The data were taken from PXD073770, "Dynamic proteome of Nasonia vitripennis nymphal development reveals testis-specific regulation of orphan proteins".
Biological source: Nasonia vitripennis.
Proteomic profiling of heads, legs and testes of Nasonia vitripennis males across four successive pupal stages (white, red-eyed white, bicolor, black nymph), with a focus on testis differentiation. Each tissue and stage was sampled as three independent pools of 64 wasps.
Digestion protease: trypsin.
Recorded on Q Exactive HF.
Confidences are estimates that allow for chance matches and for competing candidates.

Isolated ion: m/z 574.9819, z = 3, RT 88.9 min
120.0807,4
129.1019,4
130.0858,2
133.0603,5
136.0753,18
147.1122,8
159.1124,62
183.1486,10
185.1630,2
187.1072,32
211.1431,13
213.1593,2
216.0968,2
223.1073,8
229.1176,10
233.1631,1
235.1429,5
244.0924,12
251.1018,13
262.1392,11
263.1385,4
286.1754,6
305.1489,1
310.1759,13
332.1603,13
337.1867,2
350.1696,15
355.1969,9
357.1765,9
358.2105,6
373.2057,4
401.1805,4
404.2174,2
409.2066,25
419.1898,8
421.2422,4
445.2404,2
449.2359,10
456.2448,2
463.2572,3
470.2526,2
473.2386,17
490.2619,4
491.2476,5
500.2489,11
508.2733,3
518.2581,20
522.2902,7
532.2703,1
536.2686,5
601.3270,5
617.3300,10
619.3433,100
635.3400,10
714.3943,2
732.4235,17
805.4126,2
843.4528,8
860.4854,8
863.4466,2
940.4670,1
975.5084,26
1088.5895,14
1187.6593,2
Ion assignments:
147.11: y1 +K
262.14: y2 +D
409.21: y3 +F
522.29: y4 +L
619.34: y5 +P
310.18: y5^2+
732.42: y6 +L
860.49: y7 +Q
975.51: y8 +D
1088.59: y9 +I
1187.66: y10 +V
187.11: b2 +SV
286.18: b3 +V
373.21: b4 +S
536.27: b5 +Y
635.34: b6 +V
863.45: b8 +ID
129.10: y1-H2O
130.09: y1-NH3
601.33: y5-H2O
843.45: y7-NH3
355.20: b4-H2O
518.26: b5-H2O
617.33: b6-H2O
159.11: a2
508.27: a5
183.15: internal LP-CO
185.16: internal VI-CO
211.14: internal LP
213.16: internal VI
216.10: internal DQ-CO
223.11: internal SY-CO
229.12: internal ID
235.14: internal YV-CO
244.09: internal DQ
251.10: internal SY
263.14: internal YV
332.16: internal VSY-H2O
350.17: internal VSY
357.18: internal IDQ
358.21: internal PLF
449.24: internal VVSY
456.24: internal VIDQ
473.24: internal PLFD
491.25: internal YVID
120.08: immonium F
136.08: immonium Y
Best candidate: SVVSYVIDQLPLFDK
Probability correct: 0.99
Elemental formula: C81H127N17O24
Calculated monoisotopic mass: 1721.9240 Da
Mass error: -0.1 ppm
Intensity explained: 91%
Bond coverage: 13 of 14
Taxon: Nasonia vitripennis
Precursor neutral mass: 1721.924 Da
Stretches of unproven order: S1-V2